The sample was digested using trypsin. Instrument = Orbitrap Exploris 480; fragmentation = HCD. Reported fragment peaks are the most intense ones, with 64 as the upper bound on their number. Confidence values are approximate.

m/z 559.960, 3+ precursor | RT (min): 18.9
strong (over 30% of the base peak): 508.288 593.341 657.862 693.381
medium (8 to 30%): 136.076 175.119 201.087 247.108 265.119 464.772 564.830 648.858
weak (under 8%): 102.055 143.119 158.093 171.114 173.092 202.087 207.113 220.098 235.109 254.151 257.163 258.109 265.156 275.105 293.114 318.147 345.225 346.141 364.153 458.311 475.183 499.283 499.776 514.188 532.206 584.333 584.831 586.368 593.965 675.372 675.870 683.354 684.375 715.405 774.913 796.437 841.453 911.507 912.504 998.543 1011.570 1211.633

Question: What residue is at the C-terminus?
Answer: R (arginine).

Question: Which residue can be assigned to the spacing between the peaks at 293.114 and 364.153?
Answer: A difference of 71.039 is observed; it matches alanine (A), residue mass 71.037.

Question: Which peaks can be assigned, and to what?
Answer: 102.055 a1; 136.076 immonium Y; 143.119 GI-28 internal; 158.093 y1-17; 171.114 GI internal; 173.092 AE-28 internal; 175.119 y1; 201.087 AE internal; 207.113 YA-28 internal; 235.109 YA internal; 257.163 y2-17; 258.109 EQ internal; 265.119 a2; 275.105 b2-18; 293.114 b2; 345.225 y3; 346.141 b3-18; 364.153 b3; 458.311 y4; 464.772 y8^2; 475.183 b4-18; 499.283 y9-18^2; 499.776 y9-17^2; 508.288 y9^2; 532.206 b5-18; 564.830 y10^2; 584.333 y11-18^2; 584.831 y11-17^2; 586.368 y5; 593.341 y11^2; 648.858 y12-18^2; 657.862 y12^2; 684.375 y13-18^2; 693.381 y13^2; 715.405 y6; 774.913 y14^2; 911.507 y8-17; 912.504 y8-17 M+1; 998.543 y9-17

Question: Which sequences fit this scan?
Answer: EYAEGISGREQLAVR (0.99)

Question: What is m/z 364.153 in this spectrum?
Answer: That peak, m/z 364.153, is b3: the first 3 residues (EYA), charge 1+.

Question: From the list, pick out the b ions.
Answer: b2 and b3.

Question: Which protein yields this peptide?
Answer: Thermosome subunit (H0S71_04300, A0A7J9S155, Methanococcus maripaludis), residues 417 to 431 (other genes whose proteins hold it: 3).